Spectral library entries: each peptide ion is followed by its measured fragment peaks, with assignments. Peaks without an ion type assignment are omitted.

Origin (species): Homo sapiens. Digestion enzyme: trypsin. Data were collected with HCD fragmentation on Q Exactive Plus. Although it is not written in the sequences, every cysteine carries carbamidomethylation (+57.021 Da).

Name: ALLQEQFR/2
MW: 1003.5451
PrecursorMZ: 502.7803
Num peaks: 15
101.071 15 imm. Q
102.056 8 imm. E
120.081 49 imm. F
157.133 100 a2
158.092 12 y1-NH3
175.119 65 y1
185.128 63 b2
322.188 12 y2
345.168 11 y5-H2O²⁺
450.244 13 y3
579.288 49 y4
690.322 23 y5-NH3
707.346 77 y5
802.417 12 y6-H2O
820.429 81 y6
Posterior probability: 0.99